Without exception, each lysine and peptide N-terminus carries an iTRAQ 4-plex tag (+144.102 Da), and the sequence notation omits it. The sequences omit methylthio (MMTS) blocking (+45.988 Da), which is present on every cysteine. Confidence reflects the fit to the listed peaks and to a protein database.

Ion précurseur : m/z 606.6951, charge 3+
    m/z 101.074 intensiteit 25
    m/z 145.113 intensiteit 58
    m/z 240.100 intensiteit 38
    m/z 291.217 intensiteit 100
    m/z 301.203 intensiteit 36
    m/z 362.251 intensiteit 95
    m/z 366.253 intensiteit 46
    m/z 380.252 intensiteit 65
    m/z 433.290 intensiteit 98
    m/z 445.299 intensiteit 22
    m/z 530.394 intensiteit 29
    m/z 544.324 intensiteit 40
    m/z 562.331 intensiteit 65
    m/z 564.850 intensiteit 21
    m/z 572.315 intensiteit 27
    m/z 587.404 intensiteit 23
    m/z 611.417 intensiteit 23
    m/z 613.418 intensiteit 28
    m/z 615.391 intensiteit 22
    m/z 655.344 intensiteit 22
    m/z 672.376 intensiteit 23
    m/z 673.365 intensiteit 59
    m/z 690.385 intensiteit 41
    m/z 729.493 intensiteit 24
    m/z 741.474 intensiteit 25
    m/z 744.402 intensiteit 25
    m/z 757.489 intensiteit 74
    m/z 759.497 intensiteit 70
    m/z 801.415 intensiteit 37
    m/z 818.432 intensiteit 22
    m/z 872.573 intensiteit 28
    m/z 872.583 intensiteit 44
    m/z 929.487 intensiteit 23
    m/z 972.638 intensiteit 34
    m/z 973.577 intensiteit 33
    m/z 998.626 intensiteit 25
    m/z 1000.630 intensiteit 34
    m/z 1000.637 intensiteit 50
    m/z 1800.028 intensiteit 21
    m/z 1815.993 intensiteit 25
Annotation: {"291.217": "y1+ +K", "362.251": "y2+ +A", "433.290": "y3+ +A", "562.331": "y4+ +E", "690.385": "y5+ +Q", "530.394": "b2+ +IK", "759.497": "b4+ +TQ", "380.252": "b4++", "872.583": "b5+ +L", "1000.637": "b6+ +Q", "564.850": "b7++ +Q", "544.324": "y4-H2O+", "672.376": "y5-H2O+", "673.365": "y5-NH3+", "801.415": "y6-NH3+", "929.487": "y7-NH3+", "613.418": "b3-H2O+", "741.474": "b4-H2O+", "972.638": "a6+", "615.391": "KTQL internal"}
Top candidate: IKTQLQQQEAAK (99%)
Modified residues: only the fixed ones | Molecular formula: C71[13C]9H140N21[15N]3O23 | Error: -5.6 ppm | Intensity explained: 61% | Cleavages seen: 9 of 11 | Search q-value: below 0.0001 | Protein: peptidylprolyl isomerase (DN052_05660, A0A2W1K680) | Protein positions: 232-243 | Protein's organism: Acidithiobacillus ferrooxidans | Observed mass: 1817.063 Da

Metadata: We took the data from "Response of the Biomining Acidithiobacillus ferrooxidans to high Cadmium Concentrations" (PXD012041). The analysed material came from Acidithiobacillus ferrooxidans ATCC 53993. Recorded for this sample: strain: ATCC 53993; material: cells; itraq mix: control (114), adapted to 100 mM CdSO4 (115), 60 min shock in 75 mM CdSO4 (116). Cleavage enzyme: trypsin. Spectra were acquired on TripleTOF 5600.